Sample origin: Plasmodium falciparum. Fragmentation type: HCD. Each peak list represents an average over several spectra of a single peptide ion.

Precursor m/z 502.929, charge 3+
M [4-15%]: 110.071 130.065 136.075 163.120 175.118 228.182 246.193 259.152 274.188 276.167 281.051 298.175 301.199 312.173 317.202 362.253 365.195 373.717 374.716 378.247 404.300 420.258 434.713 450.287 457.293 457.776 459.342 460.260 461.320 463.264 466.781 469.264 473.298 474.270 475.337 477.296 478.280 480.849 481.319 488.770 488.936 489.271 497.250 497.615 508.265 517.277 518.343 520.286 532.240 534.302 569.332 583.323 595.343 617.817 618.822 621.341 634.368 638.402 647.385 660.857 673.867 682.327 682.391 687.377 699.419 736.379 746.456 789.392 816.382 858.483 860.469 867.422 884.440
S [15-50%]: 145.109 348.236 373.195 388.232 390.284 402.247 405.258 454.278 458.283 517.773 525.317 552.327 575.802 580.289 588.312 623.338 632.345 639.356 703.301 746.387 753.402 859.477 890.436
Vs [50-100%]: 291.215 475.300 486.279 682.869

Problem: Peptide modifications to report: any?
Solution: Yes. To report: an iTRAQ 4-plex tag on the N-terminus and an iTRAQ 4-plex tag on K10.

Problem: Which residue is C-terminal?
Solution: Lysine (K)

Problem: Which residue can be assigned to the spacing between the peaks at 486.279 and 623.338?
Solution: The two peaks differ by 137.059; this matches histidine (H), residue mass 137.059.

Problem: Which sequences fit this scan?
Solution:
1. (itraq4)-NNLHMNSFNK(itraq4) (0.99)

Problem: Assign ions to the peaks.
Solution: 291.215 y1+; 405.258 y2+; 552.327 y3+; 639.356 y4+; 753.402 y5+; 884.440 y6+; 259.152 b1+; 373.195 b2+; 486.279 b3+; 623.338 b4+; 312.173 b4++; 434.713 b6++; 274.188 y1-NH3+; 388.232 y2-NH3+; 621.341 y4-H2O+; 867.422 y6-NH3+; 458.283 a3+; 595.343 a4+; 497.250 prec-NH3+++; 365.195 int NLH; 110.071 imm. H; 145.109 intact tag